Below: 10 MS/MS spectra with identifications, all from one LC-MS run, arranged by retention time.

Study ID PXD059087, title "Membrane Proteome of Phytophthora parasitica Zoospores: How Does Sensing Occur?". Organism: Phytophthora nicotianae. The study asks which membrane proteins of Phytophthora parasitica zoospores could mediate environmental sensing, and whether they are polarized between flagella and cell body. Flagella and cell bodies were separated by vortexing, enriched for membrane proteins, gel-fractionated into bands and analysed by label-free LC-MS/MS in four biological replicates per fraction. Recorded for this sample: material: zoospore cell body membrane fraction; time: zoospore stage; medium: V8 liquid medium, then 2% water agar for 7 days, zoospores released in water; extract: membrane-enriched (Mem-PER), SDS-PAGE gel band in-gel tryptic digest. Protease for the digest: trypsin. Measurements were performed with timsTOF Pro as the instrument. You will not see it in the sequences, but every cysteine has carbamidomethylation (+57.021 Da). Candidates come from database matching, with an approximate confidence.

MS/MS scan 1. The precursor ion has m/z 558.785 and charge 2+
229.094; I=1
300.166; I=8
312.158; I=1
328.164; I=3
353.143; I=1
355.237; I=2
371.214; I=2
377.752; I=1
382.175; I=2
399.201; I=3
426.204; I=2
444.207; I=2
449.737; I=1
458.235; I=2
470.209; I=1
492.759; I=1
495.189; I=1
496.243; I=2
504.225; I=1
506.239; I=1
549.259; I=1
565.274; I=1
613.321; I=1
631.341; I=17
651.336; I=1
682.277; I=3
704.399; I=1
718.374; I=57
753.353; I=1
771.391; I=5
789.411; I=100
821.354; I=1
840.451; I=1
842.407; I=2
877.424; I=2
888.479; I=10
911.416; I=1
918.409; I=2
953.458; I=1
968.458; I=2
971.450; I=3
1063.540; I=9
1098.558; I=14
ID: GGNVASVDAAQK
Est. probability: 90%
Other contenders: none in contention
Mods: none; Monoisotopic mass: 1115.5571 Da; Organism: Phytophthora nicotianae; Measured neutral mass: 1115.555 Da
Peak labels:
  631.341 y6
  718.374 y7
  789.411 y8
  888.479 y9
  229.094 b3
  328.164 b4
  399.201 b5
  842.407 b10
  771.391 y8-H2O
  492.759 y10-H2O++
  382.175 b5-NH3
  753.353 b9-H2O
  300.166 a4

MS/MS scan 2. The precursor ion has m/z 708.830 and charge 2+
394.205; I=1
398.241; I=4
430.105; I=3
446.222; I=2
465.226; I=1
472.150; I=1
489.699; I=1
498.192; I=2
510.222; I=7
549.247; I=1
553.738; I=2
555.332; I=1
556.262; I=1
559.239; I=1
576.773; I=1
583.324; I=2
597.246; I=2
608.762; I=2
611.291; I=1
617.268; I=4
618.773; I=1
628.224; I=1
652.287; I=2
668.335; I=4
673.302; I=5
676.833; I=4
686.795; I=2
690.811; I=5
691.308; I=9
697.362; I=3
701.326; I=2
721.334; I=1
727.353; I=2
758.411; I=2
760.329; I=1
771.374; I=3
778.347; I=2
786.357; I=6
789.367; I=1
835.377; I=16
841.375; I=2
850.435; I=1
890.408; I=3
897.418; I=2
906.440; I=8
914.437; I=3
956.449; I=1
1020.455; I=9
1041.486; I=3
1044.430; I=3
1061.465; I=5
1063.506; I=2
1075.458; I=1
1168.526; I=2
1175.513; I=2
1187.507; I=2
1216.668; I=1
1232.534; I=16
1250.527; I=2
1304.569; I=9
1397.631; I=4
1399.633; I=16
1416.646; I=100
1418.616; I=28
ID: IAGNM[Oxidation]QLYSM[Oxidation]EK
Est. probability: 90%
Other contenders: none in contention
Mods: oxidation on M5 and oxidation on M10; Monoisotopic mass: 1415.6425 Da; Measured neutral mass: 1415.645 Da
Peak labels:
  510.222 y4
  786.357 y6
  914.437 y7
  1061.465 y8
  1175.513 y9
  1232.534 y10
  652.287 y11++
  446.222 y4-CH4SO
  850.435 y7-CH4SO
  897.418 y7-NH3
  1044.430 y8-NH3
  1168.526 y10-CH4SO
  727.353 b7-NH3
  890.408 b8-NH3
  676.833 parent-CH4SO++
  1416.646 parent

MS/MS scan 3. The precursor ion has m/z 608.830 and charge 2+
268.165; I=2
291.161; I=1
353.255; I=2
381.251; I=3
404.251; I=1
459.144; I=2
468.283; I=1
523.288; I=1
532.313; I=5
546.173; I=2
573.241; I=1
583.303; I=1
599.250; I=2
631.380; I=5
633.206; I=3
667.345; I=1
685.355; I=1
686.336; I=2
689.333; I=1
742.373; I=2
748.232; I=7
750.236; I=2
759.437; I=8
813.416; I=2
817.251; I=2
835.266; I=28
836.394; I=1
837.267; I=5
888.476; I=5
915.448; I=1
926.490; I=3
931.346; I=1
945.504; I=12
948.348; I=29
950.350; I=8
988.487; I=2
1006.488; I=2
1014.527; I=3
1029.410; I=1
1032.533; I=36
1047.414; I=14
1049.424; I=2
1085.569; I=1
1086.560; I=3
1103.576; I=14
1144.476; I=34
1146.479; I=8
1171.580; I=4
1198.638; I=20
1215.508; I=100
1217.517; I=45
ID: IASGEQVQIGSK
Est. probability: 99%
Other contenders: none in contention
Mods: none; Monoisotopic mass: 1215.6459 Da; Measured neutral mass: 1215.645 Da
Peak labels:
  291.161 y3
  404.251 y4
  532.313 y5
  631.380 y6
  759.437 y7
  888.476 y8
  945.504 y9
  1032.533 y10
  1103.576 y11
  685.355 b7
  813.416 b8
  926.490 b9
  1014.527 y10-H2O
  1085.569 y11-H2O
  1086.560 y11-NH3
  667.345 b7-H2O

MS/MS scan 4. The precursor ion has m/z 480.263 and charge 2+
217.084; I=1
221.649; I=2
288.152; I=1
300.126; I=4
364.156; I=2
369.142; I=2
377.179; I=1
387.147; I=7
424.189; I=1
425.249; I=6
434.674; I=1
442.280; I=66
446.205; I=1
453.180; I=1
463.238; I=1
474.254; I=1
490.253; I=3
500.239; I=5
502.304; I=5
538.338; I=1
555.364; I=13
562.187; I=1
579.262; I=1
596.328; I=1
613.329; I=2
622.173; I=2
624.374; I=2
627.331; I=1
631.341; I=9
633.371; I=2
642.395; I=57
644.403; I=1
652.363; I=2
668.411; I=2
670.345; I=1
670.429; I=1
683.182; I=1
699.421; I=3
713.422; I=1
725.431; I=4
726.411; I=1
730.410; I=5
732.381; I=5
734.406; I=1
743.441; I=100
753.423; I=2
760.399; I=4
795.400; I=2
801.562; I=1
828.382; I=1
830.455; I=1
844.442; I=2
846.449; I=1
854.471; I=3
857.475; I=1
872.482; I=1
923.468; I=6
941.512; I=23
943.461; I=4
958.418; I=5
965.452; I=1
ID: SETSLPVAR
Est. probability: 99%
Other contenders: none in contention
Mods: none; Monoisotopic mass: 958.5084 Da; Measured neutral mass: 958.511 Da
Peak labels:
  442.280 y4
  555.364 y5
  642.395 y6
  743.441 y7
  872.482 y8
  217.084 b2
  425.249 y4-NH3
  538.338 y5-NH3
  624.374 y6-H2O
  725.431 y7-H2O
  726.411 y7-NH3
  854.471 y8-H2O
  387.147 b4-H2O
  500.239 b5-H2O

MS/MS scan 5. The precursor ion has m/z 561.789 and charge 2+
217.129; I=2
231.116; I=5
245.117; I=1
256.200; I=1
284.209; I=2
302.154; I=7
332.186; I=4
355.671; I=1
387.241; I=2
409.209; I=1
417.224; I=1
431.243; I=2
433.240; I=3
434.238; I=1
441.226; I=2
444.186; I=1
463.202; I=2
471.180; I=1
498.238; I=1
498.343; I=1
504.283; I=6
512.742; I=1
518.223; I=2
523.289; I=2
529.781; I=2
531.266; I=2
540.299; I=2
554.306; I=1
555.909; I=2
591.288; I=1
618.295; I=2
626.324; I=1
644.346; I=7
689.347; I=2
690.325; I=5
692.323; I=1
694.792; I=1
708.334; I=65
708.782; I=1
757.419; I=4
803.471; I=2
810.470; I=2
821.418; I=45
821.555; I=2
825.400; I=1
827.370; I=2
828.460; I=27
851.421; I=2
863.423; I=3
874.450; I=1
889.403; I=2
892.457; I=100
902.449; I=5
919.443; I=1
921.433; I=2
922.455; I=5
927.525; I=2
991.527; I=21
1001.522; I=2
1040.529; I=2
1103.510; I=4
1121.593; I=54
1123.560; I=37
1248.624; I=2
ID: MVALM[Oxidation]GATGAGK
Est. probability: 99%
Other contenders: none in contention
Mods: oxidation on M5; Monoisotopic mass: 1121.5573 Da; Measured neutral mass: 1121.563 Da
Peak labels:
  433.240 y5
  504.283 y6
  708.334 y8
  821.418 y9
  892.457 y10
  991.527 y11
  231.116 b2
  302.154 b3
  690.325 b7
  919.443 b10
  757.419 y9-CH4SO
  828.460 y10-CH4SO
  874.450 y10-H2O
  927.525 y11-CH4SO

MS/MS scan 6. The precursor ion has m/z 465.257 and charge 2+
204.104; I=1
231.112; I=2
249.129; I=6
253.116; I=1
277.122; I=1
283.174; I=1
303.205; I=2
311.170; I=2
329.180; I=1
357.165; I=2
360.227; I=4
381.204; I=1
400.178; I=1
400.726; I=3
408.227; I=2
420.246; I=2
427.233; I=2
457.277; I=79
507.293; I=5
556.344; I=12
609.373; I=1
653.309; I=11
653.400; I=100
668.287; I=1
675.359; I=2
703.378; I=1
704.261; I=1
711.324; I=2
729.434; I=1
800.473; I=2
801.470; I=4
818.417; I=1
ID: EFPVPGGVK
Est. probability: 99%
Other contenders: none in contention
Mods: none; Monoisotopic mass: 928.5018 Da; Measured neutral mass: 928.499 Da
Peak labels:
  303.205 y3
  360.227 y4
  457.277 y5
  556.344 y6
  653.400 y7
  800.473 y8
  277.122 b2
  249.129 a2
  408.227 internal-PVPGG
  507.293 internal-PVPGGV

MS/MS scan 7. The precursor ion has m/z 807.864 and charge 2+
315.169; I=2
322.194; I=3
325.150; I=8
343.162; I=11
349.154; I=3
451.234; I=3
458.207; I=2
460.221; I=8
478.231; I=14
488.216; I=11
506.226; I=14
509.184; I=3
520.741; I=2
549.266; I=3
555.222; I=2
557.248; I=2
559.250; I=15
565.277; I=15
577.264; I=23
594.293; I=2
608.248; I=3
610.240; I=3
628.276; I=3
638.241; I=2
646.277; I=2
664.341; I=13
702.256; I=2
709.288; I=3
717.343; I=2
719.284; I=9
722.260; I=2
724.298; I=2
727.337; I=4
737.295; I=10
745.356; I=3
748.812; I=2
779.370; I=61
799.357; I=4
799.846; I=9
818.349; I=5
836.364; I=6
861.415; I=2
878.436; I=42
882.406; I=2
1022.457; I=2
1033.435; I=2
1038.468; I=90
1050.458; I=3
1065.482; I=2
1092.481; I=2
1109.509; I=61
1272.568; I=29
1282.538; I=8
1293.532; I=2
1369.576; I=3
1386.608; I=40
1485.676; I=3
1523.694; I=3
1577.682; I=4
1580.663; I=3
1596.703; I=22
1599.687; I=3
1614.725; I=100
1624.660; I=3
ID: EVNYACVDVNEFR
Est. probability: 99%
Other contenders: none in contention
Mods: only the fixed ones; Monoisotopic mass: 1613.7144 Da; Measured neutral mass: 1613.713 Da
Peak labels:
  451.234 y3
  565.277 y4
  664.341 y5
  779.370 y6
  878.436 y7
  1038.468 y8
  1109.509 y9
  1272.568 y10
  1386.608 y11
  1485.676 y12
  343.162 b3
  506.226 b4
  577.264 b5
  737.295 b6
  836.364 b7
  1050.458 b9
  1293.532 b11
  861.415 y7-NH3
  1092.481 y9-NH3
  628.276 y10-NH3++
  1369.576 y11-NH3
  325.150 b3-H2O
  488.216 b4-H2O
  559.250 b5-H2O
  719.284 b6-H2O
  818.349 b7-H2O
  1033.435 b9-NH3
  315.169 a3
  478.231 a4
  549.266 a5
  1022.457 a9
  799.357 parent-NH3++
  1614.725 parent
  349.154 internal-NYA
  509.184 internal-NYAC

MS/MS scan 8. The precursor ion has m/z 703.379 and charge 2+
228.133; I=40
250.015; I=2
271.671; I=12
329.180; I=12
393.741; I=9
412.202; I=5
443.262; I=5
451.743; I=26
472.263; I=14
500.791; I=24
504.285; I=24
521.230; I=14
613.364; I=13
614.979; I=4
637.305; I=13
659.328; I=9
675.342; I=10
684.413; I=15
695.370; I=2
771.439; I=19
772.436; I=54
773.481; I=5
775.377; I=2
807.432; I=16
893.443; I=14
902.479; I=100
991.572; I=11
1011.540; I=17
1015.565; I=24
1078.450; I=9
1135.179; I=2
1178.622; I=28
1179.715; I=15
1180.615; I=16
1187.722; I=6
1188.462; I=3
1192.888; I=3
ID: NIYLMSAAVAQPK
Est. probability: 99%
Other contenders: none in contention
Mods: none; Monoisotopic mass: 1404.7435 Da; Measured neutral mass: 1404.743 Da
Peak labels:
  443.262 y4
  613.364 y6
  684.413 y7
  771.439 y8
  902.479 y9
  451.743 y9++
  1015.565 y10
  1178.622 y11
  228.133 b2
  504.285 b4
  775.377 b7-H2O
  329.180 internal-SAAV

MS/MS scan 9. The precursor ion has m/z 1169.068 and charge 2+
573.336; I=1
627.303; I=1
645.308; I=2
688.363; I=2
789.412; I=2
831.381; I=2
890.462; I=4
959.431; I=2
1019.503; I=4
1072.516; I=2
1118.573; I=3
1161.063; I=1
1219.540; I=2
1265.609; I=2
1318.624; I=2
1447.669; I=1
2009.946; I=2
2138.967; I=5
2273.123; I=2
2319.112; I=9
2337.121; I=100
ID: VVETSEGEQLM[Oxidation]VETTDGDIIR
Est. probability: 99%
Other contenders: none in contention
Mods: oxidation on M11; Monoisotopic mass: 2336.1053 Da; Organism: Phytophthora nicotianae; Measured neutral mass: 2336.121 Da
Peak labels:
  573.336 y5
  688.363 y6
  789.412 y7
  890.462 y8
  1019.503 y9
  1118.573 y10
  1265.609 y11
  2009.946 y18
  2138.967 y19
  645.308 b6
  831.381 b8
  959.431 b9
  1072.516 b10
  1219.540 b11
  1318.624 b12
  1447.669 b13
  627.303 b6-H2O
  2337.121 parent

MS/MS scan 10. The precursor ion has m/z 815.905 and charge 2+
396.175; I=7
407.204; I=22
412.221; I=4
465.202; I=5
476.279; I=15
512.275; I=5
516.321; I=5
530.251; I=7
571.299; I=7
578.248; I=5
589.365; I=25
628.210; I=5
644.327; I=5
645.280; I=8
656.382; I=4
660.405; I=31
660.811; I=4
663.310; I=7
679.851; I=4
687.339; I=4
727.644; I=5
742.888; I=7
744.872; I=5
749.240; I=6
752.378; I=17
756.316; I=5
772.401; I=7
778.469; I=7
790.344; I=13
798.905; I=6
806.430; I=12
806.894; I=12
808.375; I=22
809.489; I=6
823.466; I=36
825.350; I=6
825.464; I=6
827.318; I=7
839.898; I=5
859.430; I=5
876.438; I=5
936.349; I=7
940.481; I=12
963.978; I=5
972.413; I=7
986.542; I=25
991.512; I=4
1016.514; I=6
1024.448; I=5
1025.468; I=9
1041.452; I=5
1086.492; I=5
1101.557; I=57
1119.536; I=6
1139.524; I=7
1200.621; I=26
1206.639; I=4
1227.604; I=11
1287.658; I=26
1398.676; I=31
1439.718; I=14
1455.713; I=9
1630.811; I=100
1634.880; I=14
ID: GASQSVDYYALTLSR
Est. probability: 99%
Other contenders: none in contention
Mods: none; Monoisotopic mass: 1629.7999 Da; Measured neutral mass: 1629.795 Da
Peak labels:
  476.279 y4
  589.365 y5
  660.405 y6
  823.466 y7
  986.542 y8
  1101.557 y9
  1200.621 y10
  1287.658 y11
  644.327 y11++
  530.251 b6
  645.280 b7
  806.430 y7-NH3
  1398.676 y12-NH3
  790.344 b8-H2O
  1024.448 b10-H2O
  806.894 parent-H2O++
  1630.811 parent